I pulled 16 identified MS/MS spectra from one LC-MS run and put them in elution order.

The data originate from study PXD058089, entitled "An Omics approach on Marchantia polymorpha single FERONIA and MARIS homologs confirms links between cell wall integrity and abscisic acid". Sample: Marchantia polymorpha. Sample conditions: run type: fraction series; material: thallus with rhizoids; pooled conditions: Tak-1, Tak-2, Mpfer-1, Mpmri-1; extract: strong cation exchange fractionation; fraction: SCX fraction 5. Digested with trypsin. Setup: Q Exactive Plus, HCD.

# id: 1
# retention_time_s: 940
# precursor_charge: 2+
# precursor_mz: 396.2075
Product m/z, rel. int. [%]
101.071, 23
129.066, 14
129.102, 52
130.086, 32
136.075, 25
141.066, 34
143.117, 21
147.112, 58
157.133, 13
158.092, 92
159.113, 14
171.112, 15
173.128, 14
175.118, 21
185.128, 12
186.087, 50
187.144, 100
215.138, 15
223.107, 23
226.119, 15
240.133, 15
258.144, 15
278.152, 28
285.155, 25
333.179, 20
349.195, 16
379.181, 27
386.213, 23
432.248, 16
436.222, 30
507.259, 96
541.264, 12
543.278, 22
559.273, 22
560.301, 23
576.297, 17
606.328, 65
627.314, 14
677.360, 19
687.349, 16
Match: NAVASAMK (near certain)
Elemental formula: C32H58N10O11S; Residues the ladder does not order: S5-A6
Peak labels:
y1-H2O: 129.102
y1-NH3: 130.086
AV-CO internal: 143.117
y1: 147.112
a2: 158.092
AV internal: 171.112
b2: 186.087
VAS-H2O internal: 240.133
VAS internal: 258.144
y2: 278.152
b3: 285.155
y4: 436.222
y5: 507.259
y6: 606.328
y7: 677.360

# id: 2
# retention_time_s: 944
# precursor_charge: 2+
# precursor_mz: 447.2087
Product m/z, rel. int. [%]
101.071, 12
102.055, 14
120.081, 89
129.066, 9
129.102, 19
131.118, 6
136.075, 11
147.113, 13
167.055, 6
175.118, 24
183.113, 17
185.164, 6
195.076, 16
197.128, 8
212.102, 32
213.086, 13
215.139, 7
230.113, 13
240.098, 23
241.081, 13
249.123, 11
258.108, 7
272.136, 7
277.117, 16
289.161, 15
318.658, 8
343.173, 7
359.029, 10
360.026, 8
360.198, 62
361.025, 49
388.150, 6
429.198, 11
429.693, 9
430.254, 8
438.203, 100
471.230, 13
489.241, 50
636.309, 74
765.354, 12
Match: QEFEANR (near certain)
Elemental formula: C37H56N12O14; Residues the ladder does not order: none
Peak labels:
a1: 101.071
Imm-E: 102.055
Imm-F: 120.081
y1: 175.118
a2: 230.113
b2-H2O: 240.098
b2-NH3: 241.081
EF-CO internal: 249.123
b2: 258.108
y2-NH3: 272.136
EF internal: 277.117
y2: 289.161
y5²⁺: 318.658
y3-NH3: 343.173
y3: 360.198
b3-NH3: 388.150
parent-H2O²⁺: 438.203
y4-H2O: 471.230
y4: 489.241
y5: 636.309
y6: 765.354

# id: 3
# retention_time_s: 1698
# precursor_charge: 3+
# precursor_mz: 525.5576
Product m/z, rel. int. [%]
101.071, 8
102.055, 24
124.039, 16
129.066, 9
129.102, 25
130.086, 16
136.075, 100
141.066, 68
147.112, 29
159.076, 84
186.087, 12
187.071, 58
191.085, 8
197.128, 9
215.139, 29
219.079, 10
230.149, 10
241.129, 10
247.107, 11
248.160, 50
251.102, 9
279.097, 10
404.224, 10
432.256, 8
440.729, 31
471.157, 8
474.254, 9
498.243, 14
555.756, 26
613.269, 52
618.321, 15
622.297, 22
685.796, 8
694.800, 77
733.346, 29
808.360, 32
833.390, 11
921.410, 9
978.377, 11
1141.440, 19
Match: GEYDDDSRYPETK (near certain)
Elemental formula: C66H95N17O28; Residues the ladder does not order: G1-E2, S7-Y9, P10-E11
Peak labels:
Imm-E: 102.055
y1-H2O: 129.102
y1-NH3: 130.086
Imm-Y: 136.075
y1: 147.112
a2: 159.076
b2: 187.071
y2-H2O: 230.149
y2: 248.160
YD-CO internal: 251.102
YD internal: 279.097
y7²⁺: 440.729
y4: 474.254
y8²⁺: 498.243
y9²⁺: 555.756
y10²⁺: 613.269
y11-H2O²⁺: 685.796
y11²⁺: 694.800

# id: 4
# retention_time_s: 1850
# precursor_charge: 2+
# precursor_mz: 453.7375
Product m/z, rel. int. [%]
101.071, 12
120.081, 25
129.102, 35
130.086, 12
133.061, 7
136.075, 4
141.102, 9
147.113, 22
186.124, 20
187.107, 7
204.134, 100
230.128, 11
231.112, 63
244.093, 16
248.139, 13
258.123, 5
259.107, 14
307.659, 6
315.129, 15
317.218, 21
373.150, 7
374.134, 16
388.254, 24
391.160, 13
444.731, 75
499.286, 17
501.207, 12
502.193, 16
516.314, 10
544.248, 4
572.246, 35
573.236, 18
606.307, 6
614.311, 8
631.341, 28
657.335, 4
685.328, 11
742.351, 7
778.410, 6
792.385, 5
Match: QFDQAIGK (near certain)
Elemental formula: C40H63N11O13; Residues the ladder does not order: none
Peak labels:
a1: 101.071
Imm-F: 120.081
y1-H2O: 129.102
y1-NH3: 130.086
y1: 147.113
y2-H2O: 186.124
y2-NH3: 187.107
y2: 204.134
DQ internal: 244.093
a2: 248.139
b2-H2O: 258.123
b2-NH3: 259.107
y6-NH3²⁺: 307.659
DQA internal: 315.129
y3: 317.218
b3-H2O: 373.150
b3-NH3: 374.134
y4: 388.254
b3: 391.160
parent-H2O²⁺: 444.731
y5-NH3: 499.286
b4-H2O: 501.207
b4-NH3: 502.193
y5: 516.314
b5-H2O: 572.246
b5-NH3: 573.236
y6-NH3: 614.311
y6: 631.341
b6-H2O: 685.328
b7-H2O: 742.351
y7: 778.410

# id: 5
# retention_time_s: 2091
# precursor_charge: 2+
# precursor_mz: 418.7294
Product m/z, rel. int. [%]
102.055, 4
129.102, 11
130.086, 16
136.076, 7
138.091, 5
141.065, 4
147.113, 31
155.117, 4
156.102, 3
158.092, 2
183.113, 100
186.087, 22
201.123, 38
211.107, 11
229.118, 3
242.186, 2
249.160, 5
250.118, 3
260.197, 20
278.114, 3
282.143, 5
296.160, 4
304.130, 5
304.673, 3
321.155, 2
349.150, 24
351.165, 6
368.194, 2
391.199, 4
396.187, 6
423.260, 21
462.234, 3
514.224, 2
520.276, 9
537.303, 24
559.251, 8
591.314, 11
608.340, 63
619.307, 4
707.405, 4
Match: EVANYLK (near certain)
Elemental formula: C38H61N9O12; Residues the ladder does not order: none
Peak labels:
a1: 102.055
y1-H2O: 129.102
y1-NH3: 130.086
Imm-Y: 136.076
y1: 147.113
AN-CO internal: 158.092
AN internal: 186.087
a2: 201.123
b2-H2O: 211.107
b2: 229.118
y2-H2O: 242.186
NY-CO internal: 250.118
y2: 260.197
NY internal: 278.114
b3-H2O: 282.143
y5-NH3²⁺: 296.160
y5²⁺: 304.673
ANY internal: 349.150
NYL internal: 391.199
b4-H2O: 396.187
y3: 423.260
ANYL internal: 462.234
y4-NH3: 520.276
y4: 537.303
b5-H2O: 559.251
y5-NH3: 591.314
y5: 608.340
y6: 707.405

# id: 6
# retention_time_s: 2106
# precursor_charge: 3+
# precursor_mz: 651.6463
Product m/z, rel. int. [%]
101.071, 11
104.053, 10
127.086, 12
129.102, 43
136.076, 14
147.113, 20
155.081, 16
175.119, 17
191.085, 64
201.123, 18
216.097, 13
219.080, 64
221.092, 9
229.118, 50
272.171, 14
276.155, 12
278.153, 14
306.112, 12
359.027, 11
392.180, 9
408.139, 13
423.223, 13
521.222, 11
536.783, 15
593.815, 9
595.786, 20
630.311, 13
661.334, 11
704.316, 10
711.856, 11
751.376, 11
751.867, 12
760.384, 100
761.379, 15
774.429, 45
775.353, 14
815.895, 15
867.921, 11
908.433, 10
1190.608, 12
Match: M(ox)ASQPTMNSSKPATVQMK (near certain)
Elemental formula: C79H137N23O28S3; Residues the ladder does not order: M1-A2, N8-Q16
Peak labels:
Imm-Q: 101.071
Imm-M: 104.053
y1-H2O: 129.102
y1: 147.113
b2-CH4SO: 155.081
a2: 191.085
TV internal: 201.123
SQ internal: 216.097
b2: 219.080
y2: 278.153
b3: 306.112
parent-CH4SO³⁺: 630.311
y12²⁺: 661.334
y13²⁺: 711.856
y14-H2O²⁺: 751.376
y14-NH3²⁺: 751.867
y14²⁺: 760.384
y15-NH3²⁺: 815.895
y16²⁺: 867.921
y11: 1190.608

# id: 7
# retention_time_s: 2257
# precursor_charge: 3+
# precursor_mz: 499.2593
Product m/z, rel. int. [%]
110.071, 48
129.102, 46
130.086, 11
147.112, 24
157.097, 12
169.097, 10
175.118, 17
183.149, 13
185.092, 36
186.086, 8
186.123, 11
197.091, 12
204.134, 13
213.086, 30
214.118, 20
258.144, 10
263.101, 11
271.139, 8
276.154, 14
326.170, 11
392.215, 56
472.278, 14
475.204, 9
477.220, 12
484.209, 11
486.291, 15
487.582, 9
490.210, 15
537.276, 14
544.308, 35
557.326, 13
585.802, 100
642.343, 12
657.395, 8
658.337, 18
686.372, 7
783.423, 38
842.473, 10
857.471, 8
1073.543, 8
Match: DPLPSEAKGEPVEK (near certain)
Elemental formula: C65H106N16O24; Residues the ladder does not order: D1-P2, S5-E6, A7-K8, G9-E10, P11-V12
Peak labels:
y1-H2O: 129.102
y1-NH3: 130.086
y1: 147.112
a2: 185.092
b2: 213.086
y2-H2O: 258.144
y2: 276.154
b3: 326.170
y4: 472.278
y10²⁺: 537.276
y11²⁺: 585.802
y12²⁺: 642.343
y6: 658.337
y8: 857.471
y10: 1073.543

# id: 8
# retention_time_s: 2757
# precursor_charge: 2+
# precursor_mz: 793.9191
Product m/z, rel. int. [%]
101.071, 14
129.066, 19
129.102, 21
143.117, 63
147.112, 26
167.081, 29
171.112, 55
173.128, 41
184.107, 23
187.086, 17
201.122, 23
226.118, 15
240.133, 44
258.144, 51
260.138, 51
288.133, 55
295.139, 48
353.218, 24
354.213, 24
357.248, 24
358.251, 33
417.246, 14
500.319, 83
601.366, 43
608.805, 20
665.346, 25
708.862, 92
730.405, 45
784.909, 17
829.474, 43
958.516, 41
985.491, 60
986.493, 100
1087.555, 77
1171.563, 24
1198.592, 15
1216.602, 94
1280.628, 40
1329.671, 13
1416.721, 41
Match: AVSIEEEVETPQKK (near certain)
Elemental formula: C68H115N17O26; Residues the ladder does not order: A1-V2, P11-K13
Peak labels:
Imm-Q: 101.071
y1-H2O: 129.102
a2: 143.117
y1: 147.112
b2: 171.112
SI-CO internal: 173.128
SI internal: 201.122
PQ internal: 226.118
b3-H2O: 240.133
b3: 258.144
b4-H2O: 353.218
PQK internal: 354.213
y4: 500.319
y5: 601.366
y10²⁺: 608.805
y11²⁺: 665.346
y12²⁺: 708.862
y6: 730.405
parent-H2O²⁺: 784.909
y7: 829.474
y8: 958.516
y9: 1087.555
y10-H2O: 1198.592
y10: 1216.602
y12: 1416.721

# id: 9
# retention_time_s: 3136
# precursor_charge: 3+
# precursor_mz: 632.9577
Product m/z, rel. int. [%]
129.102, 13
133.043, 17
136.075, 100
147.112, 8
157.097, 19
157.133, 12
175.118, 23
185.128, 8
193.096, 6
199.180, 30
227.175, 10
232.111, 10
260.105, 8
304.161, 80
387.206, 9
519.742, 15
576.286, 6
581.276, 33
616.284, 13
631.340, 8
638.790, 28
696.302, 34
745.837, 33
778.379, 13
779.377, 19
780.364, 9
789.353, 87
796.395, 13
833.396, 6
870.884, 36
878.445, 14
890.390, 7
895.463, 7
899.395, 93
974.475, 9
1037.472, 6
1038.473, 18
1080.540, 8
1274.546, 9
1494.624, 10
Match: VGYSVDDGRDATELDER (near certain)
Elemental formula: C77H121N23O33; Residues the ladder does not order: G8-D10, A11-D15
Peak labels:
a2: 129.102
Imm-Y: 136.075
b2: 157.097
y1: 175.118
y2: 304.161
y10²⁺: 581.276
y11²⁺: 638.790
y12²⁺: 696.302
y13²⁺: 745.837
y14²⁺: 789.353
y7: 833.396
y15²⁺: 870.884
y16-H2O²⁺: 890.390
y16²⁺: 899.395
Probably co-isolated: LLC(cam)VM(ox)AGEGAVK/2 at m/z 632.32, with y1 147.112, b2 227.175, b3 387.206, y7 631.340, y8 778.379, y10 1037.472

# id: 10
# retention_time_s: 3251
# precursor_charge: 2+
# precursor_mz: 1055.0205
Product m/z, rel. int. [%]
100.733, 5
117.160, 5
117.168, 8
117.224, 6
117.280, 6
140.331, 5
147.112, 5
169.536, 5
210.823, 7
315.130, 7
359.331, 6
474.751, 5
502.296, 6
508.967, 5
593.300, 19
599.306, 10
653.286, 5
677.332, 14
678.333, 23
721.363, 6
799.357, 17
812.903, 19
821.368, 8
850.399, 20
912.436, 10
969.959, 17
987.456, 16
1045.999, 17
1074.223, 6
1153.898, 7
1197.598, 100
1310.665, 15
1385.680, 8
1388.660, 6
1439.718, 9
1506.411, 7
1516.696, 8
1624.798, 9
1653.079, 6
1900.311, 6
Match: AVAQDGQEIPLHEQPTYGR (near certain)
Elemental formula: C91H141N27O31; Residues the ladder does not order: A1-V2, A3-D5, G6-Q7, P10-L11, P15-R19
Peak labels:
AQD internal: 315.130
y5: 593.300
y10²⁺: 599.306
b7-NH3: 653.286
y6: 721.363
b8: 799.357
y14²⁺: 812.903
y7: 850.399
b9: 912.436
y17²⁺: 969.959
y8: 987.456
parent-H2O²⁺: 1045.999
y10: 1197.598
y11: 1310.665
b13: 1388.660
y12: 1439.718
y14: 1624.798

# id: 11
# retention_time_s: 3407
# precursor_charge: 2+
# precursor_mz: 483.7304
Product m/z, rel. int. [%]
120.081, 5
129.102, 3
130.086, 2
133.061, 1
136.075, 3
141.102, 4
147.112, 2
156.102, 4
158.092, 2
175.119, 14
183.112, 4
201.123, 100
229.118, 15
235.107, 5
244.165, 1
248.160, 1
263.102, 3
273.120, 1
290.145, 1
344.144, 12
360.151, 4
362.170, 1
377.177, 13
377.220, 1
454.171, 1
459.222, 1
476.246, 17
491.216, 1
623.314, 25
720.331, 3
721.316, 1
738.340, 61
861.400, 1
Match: DIDFVSDR (near certain)
Elemental formula: C41H63N11O16; Residues the ladder does not order: D1-I2
Peak labels:
Imm-F: 120.081
y1-NH3: 158.092
y1: 175.119
a2: 201.123
b2: 229.118
DF-CO internal: 235.107
DF internal: 263.102
y2-NH3: 273.120
y2: 290.145
b3: 344.144
y3-NH3: 360.151
DFV internal: 362.170
y3: 377.177
y4-NH3: 459.222
y4: 476.246
b4: 491.216
y5: 623.314
y6-H2O: 720.331
y6-NH3: 721.316
y6: 738.340

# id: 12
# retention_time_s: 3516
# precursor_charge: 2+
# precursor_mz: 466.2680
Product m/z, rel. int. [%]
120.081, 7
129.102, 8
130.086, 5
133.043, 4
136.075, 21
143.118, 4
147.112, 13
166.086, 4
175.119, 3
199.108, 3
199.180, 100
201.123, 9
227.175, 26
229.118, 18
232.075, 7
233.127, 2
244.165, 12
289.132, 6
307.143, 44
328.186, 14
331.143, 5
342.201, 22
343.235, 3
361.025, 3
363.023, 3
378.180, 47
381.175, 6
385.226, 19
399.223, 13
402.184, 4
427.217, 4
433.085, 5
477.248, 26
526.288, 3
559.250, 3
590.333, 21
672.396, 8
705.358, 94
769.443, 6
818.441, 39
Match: ILDIVAC(cam)K (near certain)
Elemental formula: C41H74N10O12S; Residues the ladder does not order: none
Peak labels:
y1-H2O: 129.102
y1-NH3: 130.086
Imm-C(cam): 133.043
y1: 147.112
a2: 199.180
LD-CO internal: 201.123
b2: 227.175
LD internal: 229.118
AC(cam) internal: 232.075
y2-H2O: 289.132
y2: 307.143
DIV internal: 328.186
VAC(cam) internal: 331.143
b3: 342.201
y3: 378.180
DIVA internal: 399.223
y4: 477.248
y5: 590.333
y6: 705.358
y7: 818.441

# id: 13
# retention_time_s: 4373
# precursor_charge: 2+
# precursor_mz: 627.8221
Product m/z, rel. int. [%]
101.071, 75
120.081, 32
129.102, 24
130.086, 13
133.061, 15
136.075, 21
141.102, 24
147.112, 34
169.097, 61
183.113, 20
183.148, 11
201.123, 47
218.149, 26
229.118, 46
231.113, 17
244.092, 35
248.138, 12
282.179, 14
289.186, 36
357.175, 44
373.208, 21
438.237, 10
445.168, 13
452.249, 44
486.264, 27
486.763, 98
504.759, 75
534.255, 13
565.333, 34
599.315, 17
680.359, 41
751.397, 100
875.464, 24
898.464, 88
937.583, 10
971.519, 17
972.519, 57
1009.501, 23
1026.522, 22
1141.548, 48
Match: IDQFADLYAAK (near certain)
Elemental formula: C58H87N13O18; Residues the ladder does not order: none
Peak labels:
Imm-Q: 101.071
Imm-F: 120.081
y1-H2O: 129.102
y1-NH3: 130.086
Imm-Y: 136.075
y1: 147.112
a2: 201.123
y2: 218.149
b2: 229.118
DQ internal: 244.092
y3: 289.186
b3: 357.175
y4: 452.249
y9-H2O²⁺: 504.759
y5: 565.333
y6: 680.359
y7: 751.397
y8: 898.464
y9-NH3: 1009.501
y9: 1026.522
y10: 1141.548

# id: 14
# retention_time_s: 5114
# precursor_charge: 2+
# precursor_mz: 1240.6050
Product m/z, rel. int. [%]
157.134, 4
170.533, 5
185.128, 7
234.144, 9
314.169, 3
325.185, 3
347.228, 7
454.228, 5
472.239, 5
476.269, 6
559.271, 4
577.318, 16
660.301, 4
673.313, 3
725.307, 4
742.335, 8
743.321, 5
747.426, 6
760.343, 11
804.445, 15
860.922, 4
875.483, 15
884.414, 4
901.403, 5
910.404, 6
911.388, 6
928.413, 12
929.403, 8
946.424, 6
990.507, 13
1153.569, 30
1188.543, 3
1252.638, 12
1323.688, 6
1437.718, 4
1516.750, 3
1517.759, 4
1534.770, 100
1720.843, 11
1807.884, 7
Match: ALESASNSWPNAVYDAGGITELSK (near certain)
Elemental formula: C108H166N28O39; Residues the ladder does not order: A1-L2, S4-A5, N11-A12, G18-I19, S23-K24
Peak labels:
a2: 157.134
b2: 185.128
y2: 234.144
b3: 314.169
y3: 347.228
b5-H2O: 454.228
b5: 472.239
y4: 476.269
b6: 559.271
y5: 577.318
PNAVYD internal: 660.301
b7: 673.313
b8-H2O: 742.335
b8-NH3: 743.321
y7: 747.426
b8: 760.343
y8: 804.445
y16²⁺: 860.922
y9: 875.483
b9-H2O: 928.413
b9-NH3: 929.403
b9: 946.424
y10: 990.507
y11: 1153.569
y12: 1252.638
y14: 1437.718
y15-H2O: 1516.750
y15-H2O iso1: 1517.759
y15: 1534.770
y16: 1720.843
y17: 1807.884

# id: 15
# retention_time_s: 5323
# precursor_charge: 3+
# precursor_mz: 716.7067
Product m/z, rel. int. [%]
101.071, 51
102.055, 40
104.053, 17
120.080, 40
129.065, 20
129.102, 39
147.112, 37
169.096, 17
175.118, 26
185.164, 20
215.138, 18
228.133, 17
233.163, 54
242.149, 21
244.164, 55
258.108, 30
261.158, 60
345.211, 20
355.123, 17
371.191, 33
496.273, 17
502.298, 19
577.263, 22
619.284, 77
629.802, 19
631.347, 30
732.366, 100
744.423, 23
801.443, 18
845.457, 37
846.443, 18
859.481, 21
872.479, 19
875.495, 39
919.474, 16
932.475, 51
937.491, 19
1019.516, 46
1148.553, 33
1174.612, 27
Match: IFLQELGAQESSLLNC(cam)TPK (near certain)
Elemental formula: C94H154N24O31S; Residues the ladder does not order: I1-F2, L3-Q4, N15-C16
Peak labels:
Imm-Q: 101.071
Imm-E: 102.055
Imm-F: 120.080
GA internal: 129.065
y1-H2O: 129.102
y1: 147.112
LN internal: 228.133
a2: 233.163
LQ internal: 242.149
y2: 244.164
QE internal: 258.108
b2: 261.158
y3: 345.211
LQE internal: 371.191
b4: 502.298
y5: 619.284
y11-H2O²⁺: 629.802
b5: 631.347
y6: 732.366
b6: 744.423
b7: 801.443
y7: 845.457
b8: 872.479
y8: 932.475
y9: 1019.516
y10: 1148.553

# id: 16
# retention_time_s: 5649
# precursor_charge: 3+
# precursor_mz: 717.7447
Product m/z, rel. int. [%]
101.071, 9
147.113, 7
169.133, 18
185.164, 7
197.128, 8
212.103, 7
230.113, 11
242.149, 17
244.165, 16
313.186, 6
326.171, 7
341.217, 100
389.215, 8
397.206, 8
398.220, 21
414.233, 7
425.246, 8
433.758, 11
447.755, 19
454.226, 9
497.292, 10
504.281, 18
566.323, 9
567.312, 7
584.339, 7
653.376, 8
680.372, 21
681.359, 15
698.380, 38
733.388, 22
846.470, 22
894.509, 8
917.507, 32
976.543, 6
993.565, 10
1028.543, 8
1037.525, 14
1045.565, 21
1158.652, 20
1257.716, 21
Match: QTLAGLNPVVIQALTQYPPK (near certain)
Elemental formula: C99H163N25O28; Residues the ladder does not order: Q1-T2, L3-A4, G5-L6, P8-V9, T15-Q16
Peak labels:
a1: 101.071
y1: 147.113
PV-CO internal: 169.133
PV internal: 197.128
b2-H2O: 212.103
b2: 230.113
IQ internal: 242.149
y2: 244.165
IQA internal: 313.186
b3-NH3: 326.171
y3: 341.217
b4-NH3: 397.206
b4: 414.233
b5-NH3: 454.226
y4: 504.281
b6-H2O: 566.323
b6-NH3: 567.312
b6: 584.339
b7-H2O: 680.372
b7-NH3: 681.359
b7: 698.380
y6: 733.388
y7: 846.470
b9: 894.509
y8: 917.507
b10-NH3: 976.543
b10: 993.565
y9-NH3: 1028.543
y9: 1045.565
y10: 1158.652
y11: 1257.716